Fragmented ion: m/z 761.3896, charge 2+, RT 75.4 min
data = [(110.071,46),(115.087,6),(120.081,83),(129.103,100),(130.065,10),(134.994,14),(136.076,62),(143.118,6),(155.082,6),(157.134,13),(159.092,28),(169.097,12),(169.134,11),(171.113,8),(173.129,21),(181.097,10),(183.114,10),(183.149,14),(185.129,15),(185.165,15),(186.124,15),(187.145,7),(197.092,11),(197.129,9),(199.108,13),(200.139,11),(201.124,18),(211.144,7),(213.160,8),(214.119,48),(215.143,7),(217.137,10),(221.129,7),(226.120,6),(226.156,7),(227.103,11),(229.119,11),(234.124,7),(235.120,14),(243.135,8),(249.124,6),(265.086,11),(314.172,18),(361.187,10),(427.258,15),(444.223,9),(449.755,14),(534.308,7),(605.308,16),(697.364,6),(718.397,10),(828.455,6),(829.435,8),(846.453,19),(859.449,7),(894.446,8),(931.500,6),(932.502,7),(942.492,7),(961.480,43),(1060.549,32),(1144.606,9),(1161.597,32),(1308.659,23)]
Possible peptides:
  VNFTVDQIRAIMD - 0.99
Modifications: none
Precursor mass error: -0.7 ppm
Explained intensity: 35%
Bond coverage: 9 of 12
Protein's organism: Homo sapiens
Stretches of unproven order: V1-N2, R9-A10, M12-D13
Assignments: F immonium = 120.081, a2 = 186.124, b2-NH3 = 197.092, b2 = 214.119, y2 = 265.086, b3 = 361.187, b4-H2O = 444.223, y5 = 605.308, y6 = 718.397, y7 = 846.453, y8 = 961.480, y9 = 1060.549, b10 = 1144.606, y10 = 1161.597, y11 = 1308.659

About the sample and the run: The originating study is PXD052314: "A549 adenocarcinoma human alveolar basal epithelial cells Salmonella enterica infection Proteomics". Species in the dataset: Escherichia coli and Homo sapiens. Sample details: strain: A549; material: cells. The analysis was done without digesting the sample with a protease. Which instrument and fragmentation? Orbitrap Exploris 480 and HCD.